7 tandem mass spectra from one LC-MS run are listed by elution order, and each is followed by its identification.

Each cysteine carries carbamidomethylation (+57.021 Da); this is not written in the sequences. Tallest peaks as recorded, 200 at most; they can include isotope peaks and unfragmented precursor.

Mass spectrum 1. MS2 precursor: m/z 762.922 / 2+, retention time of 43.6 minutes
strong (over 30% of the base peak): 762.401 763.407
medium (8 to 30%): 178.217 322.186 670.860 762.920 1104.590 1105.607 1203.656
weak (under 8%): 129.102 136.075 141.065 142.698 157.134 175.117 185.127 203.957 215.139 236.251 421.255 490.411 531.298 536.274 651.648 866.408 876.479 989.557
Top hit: ALHVDLSHNLIHR (0.99)
Interpreted peaks:
- 157.13: a2
- 175.12: y1
- 185.13: b2
- 322.19: b3
- 421.26: b4
- 536.27: b5
- 670.86: y11^2+
- 762.92: p^2+
- 876.48: y7
- 989.56: y8
- 1104.59: y9
- 1203.66: y10

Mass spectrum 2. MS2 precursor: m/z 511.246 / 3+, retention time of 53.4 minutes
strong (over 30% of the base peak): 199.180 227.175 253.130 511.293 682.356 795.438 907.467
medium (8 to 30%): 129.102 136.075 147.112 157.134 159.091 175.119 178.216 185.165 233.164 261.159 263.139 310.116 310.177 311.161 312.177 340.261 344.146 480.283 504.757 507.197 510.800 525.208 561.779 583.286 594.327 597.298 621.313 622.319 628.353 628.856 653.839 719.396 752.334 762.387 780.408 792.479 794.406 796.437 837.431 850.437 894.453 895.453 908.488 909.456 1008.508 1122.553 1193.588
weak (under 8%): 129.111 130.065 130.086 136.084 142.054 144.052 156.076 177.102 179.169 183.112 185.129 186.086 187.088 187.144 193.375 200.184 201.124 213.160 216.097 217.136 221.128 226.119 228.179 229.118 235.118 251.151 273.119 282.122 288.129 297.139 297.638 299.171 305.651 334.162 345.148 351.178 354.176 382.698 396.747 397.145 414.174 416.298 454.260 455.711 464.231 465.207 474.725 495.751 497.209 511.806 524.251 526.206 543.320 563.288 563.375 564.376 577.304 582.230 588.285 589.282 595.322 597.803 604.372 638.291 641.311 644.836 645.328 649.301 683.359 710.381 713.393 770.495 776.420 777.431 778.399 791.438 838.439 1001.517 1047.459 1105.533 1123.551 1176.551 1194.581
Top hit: DGHSQLGGWNGIYK (0.99)
Interpreted peaks:
- 129.10: y1-H2O
- 130.09: y1-NH3
- 136.08: imm(Y)
- 147.11: y1
- 159.09: imm(W)
- 282.12: a3
- 299.17: QLG internal
- 310.12: b3
- 310.18: y2
- 397.15: b4
- 480.28: y4
- 497.21: a5
- 507.20: b5-H2O
- 525.21: b5
- 577.30: y5-NH3
- 594.33: y5
- 638.29: b6
- 752.33: b8
- 780.41: y6
- 837.43: y7
- 838.44: y7 M+1
- 894.45: y8
- 895.45: y8 M+1

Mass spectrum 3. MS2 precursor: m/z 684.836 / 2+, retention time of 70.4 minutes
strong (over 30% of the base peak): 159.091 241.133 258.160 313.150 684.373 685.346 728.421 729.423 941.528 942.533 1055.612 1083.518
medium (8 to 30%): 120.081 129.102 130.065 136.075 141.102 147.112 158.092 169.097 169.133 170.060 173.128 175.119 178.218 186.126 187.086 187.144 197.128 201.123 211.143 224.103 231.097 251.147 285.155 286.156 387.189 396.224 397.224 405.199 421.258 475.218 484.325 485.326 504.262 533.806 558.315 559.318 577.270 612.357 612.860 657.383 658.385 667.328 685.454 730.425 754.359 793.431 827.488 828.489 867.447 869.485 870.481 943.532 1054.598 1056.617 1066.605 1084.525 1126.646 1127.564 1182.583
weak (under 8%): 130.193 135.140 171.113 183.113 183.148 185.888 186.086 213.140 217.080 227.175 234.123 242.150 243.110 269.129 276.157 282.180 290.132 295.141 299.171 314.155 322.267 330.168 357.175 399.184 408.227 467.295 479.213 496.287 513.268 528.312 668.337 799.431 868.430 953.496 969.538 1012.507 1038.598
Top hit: WVSELSYVEEK (0.99)
Interpreted peaks:
- 129.10: y1-H2O
- 136.08: imm(Y)
- 147.11: y1
- 159.09: imm(W)
- 258.16: a2
- 276.16: y2
- 387.19: y3-H2O
- 405.20: y3
- 504.26: y4
- 667.33: y5
- 668.34: y5 M+1
- 754.36: y6
- 867.45: y7
- 1083.52: y9
- 1084.53: y9 M+1
- 1182.58: y10
Probably co-isolated: GSPAINVAVHVFR, 2+, precursor 683.88. Ions: y1 175.12, b4 313.15, y4 558.32, y5 657.38, y6 728.42, y7 827.49, y8 941.53

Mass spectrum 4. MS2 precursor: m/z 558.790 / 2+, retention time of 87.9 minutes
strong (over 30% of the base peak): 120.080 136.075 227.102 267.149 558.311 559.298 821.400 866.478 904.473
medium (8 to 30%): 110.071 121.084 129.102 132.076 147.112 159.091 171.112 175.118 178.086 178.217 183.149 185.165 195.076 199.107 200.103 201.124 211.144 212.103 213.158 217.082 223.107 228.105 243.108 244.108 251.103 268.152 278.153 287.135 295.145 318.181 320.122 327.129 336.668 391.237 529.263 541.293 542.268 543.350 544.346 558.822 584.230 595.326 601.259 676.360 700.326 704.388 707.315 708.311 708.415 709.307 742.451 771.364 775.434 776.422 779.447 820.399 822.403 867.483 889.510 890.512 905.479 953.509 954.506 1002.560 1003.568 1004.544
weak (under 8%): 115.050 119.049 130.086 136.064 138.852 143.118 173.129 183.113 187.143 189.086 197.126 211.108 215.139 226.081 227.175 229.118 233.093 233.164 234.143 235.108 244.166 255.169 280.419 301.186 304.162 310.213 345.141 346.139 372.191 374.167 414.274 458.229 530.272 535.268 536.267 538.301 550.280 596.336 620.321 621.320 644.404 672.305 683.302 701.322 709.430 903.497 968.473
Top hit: YSSAIGFLMK (0.99)
Interpreted peaks:
- 120.08: imm(F)
- 121.08: imm(F) M+1
- 129.10: y1-H2O
- 130.09: y1-NH3
- 136.08: imm(Y)
- 147.11: y1
- 223.11: a2
- 233.09: b2-H2O
- 251.10: b2
- 278.15: y2
- 318.18: IGF internal
- 320.12: b3-H2O
- 391.24: y3
- 538.30: y4
- 550.28: p-NH3^2+
- 595.33: y5
- 708.42: y6
- 779.45: y7
- 866.48: y8
- 867.48: y8 M+1
- 953.51: y9
- 954.51: y9 M+1

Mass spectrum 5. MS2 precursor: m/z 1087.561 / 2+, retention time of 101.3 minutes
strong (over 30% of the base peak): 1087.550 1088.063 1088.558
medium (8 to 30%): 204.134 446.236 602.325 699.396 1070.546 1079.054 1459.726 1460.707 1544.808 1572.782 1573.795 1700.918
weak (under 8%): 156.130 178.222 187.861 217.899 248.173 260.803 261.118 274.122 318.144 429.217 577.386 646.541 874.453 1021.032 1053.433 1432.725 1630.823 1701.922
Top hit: LCLGVRPGECFGLLGVNGAGK (0.90)
Interpreted peaks:
- 204.13: y2
- 274.12: b2
- 446.24: y5
- 602.33: y7
- 699.40: b6
- 1079.05: p-NH3^2+
- 1459.73: b13

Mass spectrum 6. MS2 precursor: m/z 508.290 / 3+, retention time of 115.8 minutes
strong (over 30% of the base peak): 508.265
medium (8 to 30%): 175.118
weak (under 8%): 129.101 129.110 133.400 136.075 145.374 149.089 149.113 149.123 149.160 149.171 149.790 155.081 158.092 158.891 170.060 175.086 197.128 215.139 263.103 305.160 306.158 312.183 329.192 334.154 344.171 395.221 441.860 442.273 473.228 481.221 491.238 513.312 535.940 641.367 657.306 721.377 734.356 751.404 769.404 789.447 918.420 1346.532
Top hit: ELLLDGGALQALGPR (0.90)
Interpreted peaks:
- 158.09: y1-NH3
- 175.12: y1
- 215.14: a2
- 329.19: y3
- 442.27: y4
- 513.31: y5
- 641.37: y6
- 769.40: b8

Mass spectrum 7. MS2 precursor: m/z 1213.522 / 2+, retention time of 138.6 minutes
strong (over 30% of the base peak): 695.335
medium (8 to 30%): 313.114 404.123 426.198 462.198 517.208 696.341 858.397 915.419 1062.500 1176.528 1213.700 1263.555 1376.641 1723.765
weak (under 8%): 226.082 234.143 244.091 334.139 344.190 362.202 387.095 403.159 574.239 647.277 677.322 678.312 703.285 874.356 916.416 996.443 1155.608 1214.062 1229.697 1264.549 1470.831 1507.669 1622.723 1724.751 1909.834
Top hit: NECLWTDMLSNFGYP(ox)GYQSK (0.99)
Interpreted peaks:
- 226.08: b2-H2O
- 234.14: y2
- 244.09: b2
- 334.14: GYP(ox) internal
- 344.19: y3-H2O
- 362.20: y3
- 387.10: b3-NH3
- 403.16: WTD internal
- 404.12: b3
- 462.20: P(ox)GYQ internal
- 517.21: b4
- 677.32: y6-H2O
- 678.31: y6-NH3
- 695.34: y6
- 696.34: y6 M+1
- 703.29: b5
- 858.40: y7
- 915.42: y8
- 916.42: y8 M+1
- 1062.50: y9
- 1176.53: y10
- 1263.56: y11
- 1264.55: y11 M+1
- 1376.64: y12
- 1507.67: y13
- 1622.72: y14
- 1723.77: y15
- 1909.83: y16

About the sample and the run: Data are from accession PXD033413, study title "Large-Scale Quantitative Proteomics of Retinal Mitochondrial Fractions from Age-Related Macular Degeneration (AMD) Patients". The analysed material came from Homo sapiens. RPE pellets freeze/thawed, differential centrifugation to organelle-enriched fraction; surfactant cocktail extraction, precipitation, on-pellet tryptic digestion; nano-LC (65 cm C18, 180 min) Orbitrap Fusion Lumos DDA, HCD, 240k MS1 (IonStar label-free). Experimental condition: material: retinal pigment epithelium, organelle-enriched fraction; clinical group: early AMD (Minnesota Grading System stage 2). The proteins were cleaved with trypsin. Acquired on Orbitrap Fusion Lumos.